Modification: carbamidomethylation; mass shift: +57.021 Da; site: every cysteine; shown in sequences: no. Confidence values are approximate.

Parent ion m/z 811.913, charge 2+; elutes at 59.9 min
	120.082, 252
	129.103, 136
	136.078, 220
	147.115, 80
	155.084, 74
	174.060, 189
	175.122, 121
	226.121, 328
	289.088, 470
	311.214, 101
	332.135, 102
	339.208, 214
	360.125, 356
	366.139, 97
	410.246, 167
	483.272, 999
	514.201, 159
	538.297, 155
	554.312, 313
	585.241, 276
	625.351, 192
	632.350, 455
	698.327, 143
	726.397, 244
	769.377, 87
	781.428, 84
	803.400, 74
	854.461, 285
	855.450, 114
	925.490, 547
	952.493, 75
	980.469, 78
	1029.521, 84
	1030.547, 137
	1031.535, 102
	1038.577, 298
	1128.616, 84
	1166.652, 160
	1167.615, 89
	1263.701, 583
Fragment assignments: 175.122 y1, 483.272 y5, 554.312 y6, 625.351 y7, 726.397 y8, 854.461 y9, 925.490 y10, 1038.577 y11, 1166.652 y13, 1263.701 y14, 632.350 y14++, 174.060 b1, 289.088 b2, 360.125 b3, 514.201 b5, 585.241 b6, 698.327 b7, 980.469 b10-H2O, 332.135 a3, 803.400 precursor-NH3++, 155.084 internal PG, 226.121 internal APG, 339.208 internal PGAL, 410.246 internal PGALA
Putative peptide: (ac)-MDAPGALAQTAAPGPGR [99%]
Modified residues: acetylation on the N-terminus; Elemental formula: C68H111N21O23S; Cleavages seen: 13 of 16; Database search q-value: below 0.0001; Organism: Homo sapiens

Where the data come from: Sample: Homo sapiens. Conditions of this sample: strain: HK-2; material: cells. Cleavage enzyme: trypsin. Note that the data were acquired on Q Exactive with HCD fragmentation.